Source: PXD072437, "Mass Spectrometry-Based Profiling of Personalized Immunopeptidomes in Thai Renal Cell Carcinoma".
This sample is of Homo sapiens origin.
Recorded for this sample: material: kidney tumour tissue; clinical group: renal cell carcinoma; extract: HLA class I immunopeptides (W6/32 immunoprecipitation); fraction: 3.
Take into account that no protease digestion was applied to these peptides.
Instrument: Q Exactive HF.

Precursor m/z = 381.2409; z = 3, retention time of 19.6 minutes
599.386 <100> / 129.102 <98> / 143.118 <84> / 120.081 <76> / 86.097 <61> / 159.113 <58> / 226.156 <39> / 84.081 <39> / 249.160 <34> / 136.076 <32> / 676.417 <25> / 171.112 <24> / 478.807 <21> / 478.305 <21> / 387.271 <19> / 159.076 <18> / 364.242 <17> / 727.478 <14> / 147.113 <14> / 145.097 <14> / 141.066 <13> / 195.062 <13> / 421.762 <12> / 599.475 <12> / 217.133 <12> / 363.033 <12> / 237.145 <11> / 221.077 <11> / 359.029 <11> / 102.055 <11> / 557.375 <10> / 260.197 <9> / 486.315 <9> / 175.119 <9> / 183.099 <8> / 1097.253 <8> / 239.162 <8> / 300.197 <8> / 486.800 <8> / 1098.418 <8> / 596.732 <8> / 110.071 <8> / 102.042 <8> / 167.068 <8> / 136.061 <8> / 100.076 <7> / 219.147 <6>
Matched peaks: 175.12 (y1 +R) | 599.39 (y5) | 300.20 (y5²⁺) | 727.48 (y6 +K) | 364.24 (y6²⁺) | 486.32 (y8²⁺ +FP) | 171.11 (b2 +AV) | 143.12 (a2) | 84.08 (K-NH3 immonium) | 86.10 (L/I immonium) | 120.08 (F immonium)
Possible sequences: {"AVFPKPLITR": "90%"}
PTMs: none
Formula: C55H92N14O12
Monoisotopic mass: 1140.7019 Da
Share of listed intensity explained: 41%
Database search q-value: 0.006
Protein match: Neuropilin-1 (NRP1, O14786)